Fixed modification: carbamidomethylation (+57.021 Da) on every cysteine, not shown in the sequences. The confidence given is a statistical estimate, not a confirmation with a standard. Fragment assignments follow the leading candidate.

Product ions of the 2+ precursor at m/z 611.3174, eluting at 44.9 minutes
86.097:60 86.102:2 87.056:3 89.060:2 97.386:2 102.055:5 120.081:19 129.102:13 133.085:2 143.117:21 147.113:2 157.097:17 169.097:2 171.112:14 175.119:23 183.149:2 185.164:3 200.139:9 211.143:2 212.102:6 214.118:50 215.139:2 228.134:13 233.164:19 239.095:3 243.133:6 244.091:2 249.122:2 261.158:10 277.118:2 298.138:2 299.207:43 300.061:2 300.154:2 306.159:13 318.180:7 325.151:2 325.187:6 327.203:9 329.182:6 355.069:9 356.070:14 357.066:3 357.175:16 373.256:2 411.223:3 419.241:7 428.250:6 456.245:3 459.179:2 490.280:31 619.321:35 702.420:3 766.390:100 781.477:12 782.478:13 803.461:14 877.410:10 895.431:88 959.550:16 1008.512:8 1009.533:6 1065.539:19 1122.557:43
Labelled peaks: 86.097 (Imm-L/I); 102.055 (Imm-E); 120.081 (Imm-F); 129.102 (a2); 143.117 (internal-GL-CO); 157.097 (b2); 171.112 (internal-GL); 175.119 (y1); 214.118 (b3); 215.139 (internal-LE-CO); 228.134 (internal-GGL); 243.133 (internal-LE); 249.122 (internal-EF-CO); 277.118 (internal-EF); 299.207 (a4); 300.154 (internal-GLE); 306.159 (y2); 327.203 (b4); 357.175 (internal-GGLE); 419.241 (y3); 428.250 (a5); 456.245 (b5); 490.280 (y4); 619.321 (y5); 766.390 (y6); 895.431 (y7); 1008.512 (y8); 1065.539 (y9); 1122.557 (y10)
Proposed peptide: VGGLEFEALMR [almost certain]
Mods: none; Formula: C54H88N14O16S; Calculated monoisotopic mass: 1220.6223 Da; Mass error: -1.7 ppm; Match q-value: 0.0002; Precursor neutral mass: 1220.620 Da; Order taken from the database: none

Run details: The sample: material: salivary glands (mature females); extract: soluble protein, trypsin digest. Proteolytic enzyme: trypsin. Note that the instrument was Q Exactive Plus.